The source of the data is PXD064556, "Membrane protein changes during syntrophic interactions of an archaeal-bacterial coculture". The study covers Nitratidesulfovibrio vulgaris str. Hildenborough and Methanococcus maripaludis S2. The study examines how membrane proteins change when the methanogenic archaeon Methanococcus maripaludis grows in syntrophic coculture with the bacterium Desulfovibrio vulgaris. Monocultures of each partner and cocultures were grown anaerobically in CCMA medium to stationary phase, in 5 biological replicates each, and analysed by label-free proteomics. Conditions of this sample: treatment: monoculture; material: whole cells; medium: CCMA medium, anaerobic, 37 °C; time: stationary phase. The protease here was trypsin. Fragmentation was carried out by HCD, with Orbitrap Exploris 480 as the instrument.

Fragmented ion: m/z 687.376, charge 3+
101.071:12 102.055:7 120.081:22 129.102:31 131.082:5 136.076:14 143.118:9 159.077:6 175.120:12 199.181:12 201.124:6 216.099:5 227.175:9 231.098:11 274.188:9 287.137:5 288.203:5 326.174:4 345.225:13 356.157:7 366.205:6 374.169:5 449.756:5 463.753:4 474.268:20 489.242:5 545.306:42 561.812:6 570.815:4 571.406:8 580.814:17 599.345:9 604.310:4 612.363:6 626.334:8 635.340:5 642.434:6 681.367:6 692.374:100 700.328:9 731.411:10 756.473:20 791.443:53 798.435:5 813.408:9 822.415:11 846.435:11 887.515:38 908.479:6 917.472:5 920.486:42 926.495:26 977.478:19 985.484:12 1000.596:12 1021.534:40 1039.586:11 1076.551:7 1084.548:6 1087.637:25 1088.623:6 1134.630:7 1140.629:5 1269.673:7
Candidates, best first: {"ILKEQGEGALTEVFAEGIR": "99%"}
Chemical formula: C91H150N24O30
Theoretical neutral mass: 2059.0950 Da
Bond coverage: 12 of 18
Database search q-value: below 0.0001
Protein: Phosphoenolpyruvate synthase (ppsA, Q6LY97)
Neutral mass: 2059.106 Da
Fragment assignments:
101.071 Q immonium
102.055 E immonium
120.081 F immonium
175.120 y1
199.181 a2
227.175 b2
231.098 int. TE
288.203 y2
345.225 y3
463.753 b9²⁺
474.268 y4
545.306 y5
561.812 b11-H2O²⁺
570.815 b11²⁺
626.334 b12-H2O²⁺
635.340 b12²⁺
681.367 p-H2O³⁺
692.374 y6
791.443 y7
798.435 b7
908.479 b9-H2O
917.472 y17²⁺
920.486 y8
926.495 b9
1021.534 y9
1039.586 b10
1140.629 b11
1269.673 b12